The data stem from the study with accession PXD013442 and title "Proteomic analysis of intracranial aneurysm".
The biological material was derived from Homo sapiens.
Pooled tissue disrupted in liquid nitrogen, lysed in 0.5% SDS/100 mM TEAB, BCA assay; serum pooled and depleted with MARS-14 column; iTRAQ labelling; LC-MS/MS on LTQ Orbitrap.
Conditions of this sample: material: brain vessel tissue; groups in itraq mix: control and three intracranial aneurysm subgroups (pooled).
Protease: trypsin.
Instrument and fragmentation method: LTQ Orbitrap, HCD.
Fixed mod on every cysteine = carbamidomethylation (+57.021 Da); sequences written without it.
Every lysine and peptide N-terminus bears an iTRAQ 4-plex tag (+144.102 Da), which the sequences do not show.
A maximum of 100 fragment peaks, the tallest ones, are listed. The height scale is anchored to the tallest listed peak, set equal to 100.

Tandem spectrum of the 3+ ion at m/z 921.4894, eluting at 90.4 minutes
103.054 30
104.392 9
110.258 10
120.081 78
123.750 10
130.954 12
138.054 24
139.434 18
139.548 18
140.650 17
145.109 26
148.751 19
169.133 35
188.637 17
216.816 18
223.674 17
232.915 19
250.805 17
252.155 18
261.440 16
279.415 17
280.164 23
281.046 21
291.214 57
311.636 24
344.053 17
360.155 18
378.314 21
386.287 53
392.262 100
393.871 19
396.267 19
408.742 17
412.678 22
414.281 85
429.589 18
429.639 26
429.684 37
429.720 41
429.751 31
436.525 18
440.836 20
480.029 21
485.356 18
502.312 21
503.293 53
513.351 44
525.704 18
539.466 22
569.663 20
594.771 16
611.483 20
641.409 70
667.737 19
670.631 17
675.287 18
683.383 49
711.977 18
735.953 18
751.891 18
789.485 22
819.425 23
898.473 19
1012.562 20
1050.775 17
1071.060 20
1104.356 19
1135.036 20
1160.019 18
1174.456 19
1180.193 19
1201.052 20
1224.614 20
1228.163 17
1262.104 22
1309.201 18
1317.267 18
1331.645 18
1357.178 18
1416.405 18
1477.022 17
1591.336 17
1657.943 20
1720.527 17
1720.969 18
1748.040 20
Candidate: VGLVQFSDTPVTEFSLNTYQTK
How sure: highly likely, 90%
Chemical formula: C120[13C]6H196N28[15N]2O39
Theoretical neutral mass: 2761.4418 Da
Mass error: +1.7 ppm
Explained intensity: 32%
Bonds covered: 7 of 21
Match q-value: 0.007
From protein: Collagen alpha-3(VI) chain (COL6A3, P12111)
Position in protein: 678-699
Precursor neutral mass: 2761.446 Da
Residues the ladder does not order: V1-L3, F6-L16, N17-T18, Y19-Q20
Assigned peaks:
120.081: imm(F)
145.109: tag ion
291.214: y(1)+
386.287: a(3)+
392.262: y(2)+
414.281: b(3)+
485.356: a(4)+
502.312: y(3)-H2O+
503.293: y(3)-NH3+
513.351: b(4)+
641.409: b(5)+
683.383: y(4)+
898.473: y(6)+